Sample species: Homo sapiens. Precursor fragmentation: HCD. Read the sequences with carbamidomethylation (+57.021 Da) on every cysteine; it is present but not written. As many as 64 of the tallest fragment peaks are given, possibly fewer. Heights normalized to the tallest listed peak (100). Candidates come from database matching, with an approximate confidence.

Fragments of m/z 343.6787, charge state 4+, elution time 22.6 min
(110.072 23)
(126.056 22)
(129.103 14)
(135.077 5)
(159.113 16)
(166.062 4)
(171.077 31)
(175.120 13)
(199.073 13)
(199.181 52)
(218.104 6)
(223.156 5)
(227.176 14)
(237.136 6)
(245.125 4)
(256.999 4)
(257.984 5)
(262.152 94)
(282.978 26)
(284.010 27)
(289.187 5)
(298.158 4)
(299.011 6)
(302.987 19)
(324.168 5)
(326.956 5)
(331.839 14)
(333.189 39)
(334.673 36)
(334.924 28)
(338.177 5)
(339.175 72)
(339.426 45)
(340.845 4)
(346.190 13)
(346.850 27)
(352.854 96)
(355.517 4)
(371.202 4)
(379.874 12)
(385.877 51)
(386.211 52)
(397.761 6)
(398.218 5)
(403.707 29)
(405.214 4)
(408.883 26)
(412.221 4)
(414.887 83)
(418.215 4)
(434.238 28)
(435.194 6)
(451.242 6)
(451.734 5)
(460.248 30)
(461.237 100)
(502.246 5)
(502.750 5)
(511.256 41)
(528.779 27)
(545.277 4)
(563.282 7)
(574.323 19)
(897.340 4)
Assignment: ESVHIDKETASR, confident
Calculated monoisotopic mass: 1370.6790 Da
Matched intensity: 58%
Organism: Homo sapiens
Residues whose order the peaks leave open: none
Assignments:
y_1 175.120
y_2 262.152
y_3 333.189
y_4 434.238
y_5 563.282
y_6²⁺ 346.190
y_7²⁺ 403.707
y_8²⁺ 460.248
y_9²⁺ 528.779
y_9³⁺ 352.854
y_10³⁺ 385.877
y_11³⁺ 414.887
b_7²⁺ 405.214
y_2-NH3 245.125
y_5-H2O 545.277
y_8-H2O²⁺ 451.242
y_8-NH3²⁺ 451.734
b_2-H2O 199.073
b_4-H2O²⁺ 218.104
b_9-H2O²⁺ 511.256
p-H2O⁴⁺ 339.175
p-NH3⁴⁺ 339.426
internal VH 237.136
internal SVH 324.168
imm H 110.072
y_10³⁺+i 386.211